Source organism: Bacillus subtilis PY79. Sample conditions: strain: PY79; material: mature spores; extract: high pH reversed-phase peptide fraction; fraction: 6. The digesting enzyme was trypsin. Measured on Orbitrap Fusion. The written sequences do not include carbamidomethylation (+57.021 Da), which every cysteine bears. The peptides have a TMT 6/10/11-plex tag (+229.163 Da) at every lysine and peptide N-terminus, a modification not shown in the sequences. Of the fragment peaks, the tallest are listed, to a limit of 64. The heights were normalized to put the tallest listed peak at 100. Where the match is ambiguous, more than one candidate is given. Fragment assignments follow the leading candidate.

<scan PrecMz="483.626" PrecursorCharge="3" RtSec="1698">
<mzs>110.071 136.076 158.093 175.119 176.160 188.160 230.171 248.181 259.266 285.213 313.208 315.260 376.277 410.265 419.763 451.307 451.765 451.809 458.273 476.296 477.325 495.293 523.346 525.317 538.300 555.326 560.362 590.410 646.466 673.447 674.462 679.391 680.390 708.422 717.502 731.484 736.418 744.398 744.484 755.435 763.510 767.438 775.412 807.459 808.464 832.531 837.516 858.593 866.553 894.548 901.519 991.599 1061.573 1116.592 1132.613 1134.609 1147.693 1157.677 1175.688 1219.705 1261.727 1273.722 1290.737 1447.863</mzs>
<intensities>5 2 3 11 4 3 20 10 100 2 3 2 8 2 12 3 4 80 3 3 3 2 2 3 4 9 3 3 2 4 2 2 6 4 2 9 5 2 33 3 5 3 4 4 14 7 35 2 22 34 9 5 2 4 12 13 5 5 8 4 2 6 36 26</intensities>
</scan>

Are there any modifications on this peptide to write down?
No, nothing to report.

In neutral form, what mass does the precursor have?
1447.856 Da, where the mass equals 3 times (m/z − 1.00728).

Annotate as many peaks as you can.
{"b4": 894.548, "a4": 866.553, "cleaved tag": 230.171, "y1": 175.119, "y5": 555.326, "b3": 731.484, "b7": 1175.688, "a7": 1147.693, "b5": 991.599, "b7-H2O": 1157.677, "y5-NH3": 538.300, "y7": 775.412, "y4": 458.273, "y1-NH3": 158.093, "imm. Y": 136.076, "a2": 646.466, "b2": 674.462}

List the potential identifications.
1. SKGYPPSVR (0.99)

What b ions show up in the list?
b2, b3, b4, b5 and b7.

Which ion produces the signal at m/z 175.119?
Peak at m/z 175.119, assigned y1: the last residue (R), charge 1+.

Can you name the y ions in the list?
y1, y4, y5 and y7.